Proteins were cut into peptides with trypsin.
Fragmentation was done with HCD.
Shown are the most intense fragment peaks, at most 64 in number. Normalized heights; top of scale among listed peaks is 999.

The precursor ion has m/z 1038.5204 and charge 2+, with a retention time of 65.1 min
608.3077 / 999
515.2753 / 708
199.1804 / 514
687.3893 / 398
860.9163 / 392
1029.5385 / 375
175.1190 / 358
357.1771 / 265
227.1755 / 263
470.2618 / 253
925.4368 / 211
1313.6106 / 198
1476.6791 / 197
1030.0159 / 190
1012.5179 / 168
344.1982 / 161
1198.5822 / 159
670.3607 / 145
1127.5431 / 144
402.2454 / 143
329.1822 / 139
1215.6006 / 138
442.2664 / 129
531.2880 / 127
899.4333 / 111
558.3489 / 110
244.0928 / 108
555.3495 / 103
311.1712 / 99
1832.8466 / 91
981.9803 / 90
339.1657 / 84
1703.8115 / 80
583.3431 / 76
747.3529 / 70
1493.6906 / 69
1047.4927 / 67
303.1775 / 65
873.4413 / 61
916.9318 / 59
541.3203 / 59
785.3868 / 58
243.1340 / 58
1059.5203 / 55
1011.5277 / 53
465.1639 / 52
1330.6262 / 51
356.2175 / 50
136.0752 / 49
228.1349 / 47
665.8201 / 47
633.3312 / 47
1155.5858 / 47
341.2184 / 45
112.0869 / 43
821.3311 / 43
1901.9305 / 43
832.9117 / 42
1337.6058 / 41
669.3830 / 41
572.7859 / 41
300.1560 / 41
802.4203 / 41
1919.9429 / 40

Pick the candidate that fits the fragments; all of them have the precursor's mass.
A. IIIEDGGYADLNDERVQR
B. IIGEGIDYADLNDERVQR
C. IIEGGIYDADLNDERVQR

Answer: C, IIEGGIYDADLNDERVQR. How many b and y ions match? 15 for A, 19 for B and 23 for C.

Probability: 0.99
Labelled peaks: 112.0869 imm. R-NH3 | 136.0752 imm. Y | 175.1190 y1 | 199.1804 a2 | 227.1755 b2 | 228.1349 internal LN | 243.1340 internal IE | 244.0928 internal EGG | 300.1560 internal IEG | 303.1775 y2 | 356.2175 b3 | 357.1771 internal IEGG | 402.2454 y3 | 442.2664 a5 | 465.1639 internal YDAD | 470.2618 b5 | 541.3203 y4-NH3 | 555.3495 a6 | 558.3489 y4 | 572.7859 y9 2+ | 583.3431 b6 | 608.3077 y10 2+ | 665.8201 y11 2+ | 669.3830 y5-H2O | 670.3607 y5-NH3 | 687.3893 y5 | 747.3529 y12 2+ | 785.3868 y6-NH3 | 802.4203 y6 | 860.9163 y15 2+ | 899.4333 y7-NH3 | 916.9318 y16-NH3 2+ | 925.4368 y16 2+ | 981.9803 y17 2+ | 1011.5277 y8-H2O | 1012.5179 y8-NH3 | 1029.5385 y8 | 1030.0159 precursor-NH3 2+ | 1047.4927 b10 | 1127.5431 y9-NH3 | 1198.5822 y10-NH3 | 1215.6006 y10 | 1313.6106 y11-NH3 | 1330.6262 y11 | 1476.6791 y12-NH3 | 1493.6906 y12 | 1703.8115 y15-NH3 | 1832.8466 y16-NH3 | 1901.9305 b17